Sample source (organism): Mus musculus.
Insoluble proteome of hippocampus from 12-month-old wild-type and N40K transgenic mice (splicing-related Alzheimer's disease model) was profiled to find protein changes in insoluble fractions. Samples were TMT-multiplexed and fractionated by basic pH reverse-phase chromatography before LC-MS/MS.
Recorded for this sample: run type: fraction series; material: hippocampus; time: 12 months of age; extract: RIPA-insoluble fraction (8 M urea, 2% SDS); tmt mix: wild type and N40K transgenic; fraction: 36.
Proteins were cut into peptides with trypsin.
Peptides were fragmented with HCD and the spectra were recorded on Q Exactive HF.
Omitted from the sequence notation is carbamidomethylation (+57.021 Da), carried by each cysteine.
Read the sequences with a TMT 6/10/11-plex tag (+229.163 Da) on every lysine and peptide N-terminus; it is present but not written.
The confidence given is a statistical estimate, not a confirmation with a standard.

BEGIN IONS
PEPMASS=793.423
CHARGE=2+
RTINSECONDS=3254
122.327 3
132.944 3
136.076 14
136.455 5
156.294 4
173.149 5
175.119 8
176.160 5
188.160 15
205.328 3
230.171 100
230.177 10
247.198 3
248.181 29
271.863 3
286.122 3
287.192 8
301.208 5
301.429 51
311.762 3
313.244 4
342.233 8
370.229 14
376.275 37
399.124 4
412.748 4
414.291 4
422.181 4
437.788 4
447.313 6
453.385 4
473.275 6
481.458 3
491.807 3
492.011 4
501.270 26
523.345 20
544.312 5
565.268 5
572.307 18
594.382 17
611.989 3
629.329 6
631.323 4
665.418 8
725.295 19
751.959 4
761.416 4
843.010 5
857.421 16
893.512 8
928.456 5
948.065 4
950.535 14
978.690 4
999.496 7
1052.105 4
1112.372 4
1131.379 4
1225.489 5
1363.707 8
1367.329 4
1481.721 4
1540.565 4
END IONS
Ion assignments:
  376.275 y1 +K
  523.345 y2 +F
  594.382 y3 +A
  665.418 y4 +A
  893.512 y6 +PM
  950.535 y7 +G
  287.192 b1 +G
  565.268 b3 +MM[+15.9949]
  501.270 b3-CH4SO
  572.307 b4-CH4SO
  629.329 b5-CH4SO
  857.421 b7-CH4SO
  928.456 b8-CH4SO
  999.496 b9-CH4SO
  761.416 p-CH4SO^2
  230.171 tag ion
Leading candidate: GMM[+15.9949]AGPMAAFK [about even]; alternatively GM[+15.9949]MAGPMAAFK [less likely]
The site of the modification is ambiguous.
Taxon: Mus musculus; Observed mass: 1584.831 Da